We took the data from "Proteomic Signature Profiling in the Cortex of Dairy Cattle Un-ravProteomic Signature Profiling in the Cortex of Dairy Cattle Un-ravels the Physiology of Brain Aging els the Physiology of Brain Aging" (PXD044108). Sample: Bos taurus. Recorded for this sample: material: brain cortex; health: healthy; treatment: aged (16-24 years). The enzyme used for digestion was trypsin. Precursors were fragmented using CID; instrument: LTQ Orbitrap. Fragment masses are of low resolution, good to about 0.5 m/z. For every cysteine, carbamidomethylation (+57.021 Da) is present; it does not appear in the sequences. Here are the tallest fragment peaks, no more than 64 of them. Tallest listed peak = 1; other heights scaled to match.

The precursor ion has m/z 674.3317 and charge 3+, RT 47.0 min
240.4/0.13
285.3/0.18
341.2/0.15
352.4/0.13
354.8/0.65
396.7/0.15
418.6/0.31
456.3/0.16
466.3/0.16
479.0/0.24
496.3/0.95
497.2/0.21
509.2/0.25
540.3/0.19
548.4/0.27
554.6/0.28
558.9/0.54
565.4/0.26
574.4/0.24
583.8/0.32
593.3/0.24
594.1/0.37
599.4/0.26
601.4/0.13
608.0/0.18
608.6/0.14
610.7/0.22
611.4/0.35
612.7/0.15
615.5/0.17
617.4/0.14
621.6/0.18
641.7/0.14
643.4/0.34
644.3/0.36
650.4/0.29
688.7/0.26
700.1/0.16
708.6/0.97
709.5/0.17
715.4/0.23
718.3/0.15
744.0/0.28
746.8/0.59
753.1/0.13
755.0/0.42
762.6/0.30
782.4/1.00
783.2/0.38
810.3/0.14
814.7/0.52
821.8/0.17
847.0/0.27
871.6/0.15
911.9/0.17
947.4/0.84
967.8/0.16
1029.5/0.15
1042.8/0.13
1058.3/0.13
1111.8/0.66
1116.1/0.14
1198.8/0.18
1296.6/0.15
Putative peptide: KAEEEREGEVGVPDHSPR (confident)
PTMs: none
Formula: C83H133N27O32
Share of listed intensity explained: 32%
Bond coverage: 9 of 17
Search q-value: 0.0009
Protein's organism: Bos taurus
Measured neutral mass: 2019.973 Da
Residues whose order the peaks leave open: R6-G11, H15-R18
Fragment annotation: [(354.8, "y6^2"), (496.3, "y4"), (497.2, "y4 iso1"), (608.0, "b11^2"), (611.4, "y5"), (708.6, "y6"), (709.5, "y6 iso1"), (718.3, "y13^2"), (782.4, "y14^2"), (847.0, "y15^2"), (911.9, "y16^2"), (947.4, "y17^2")]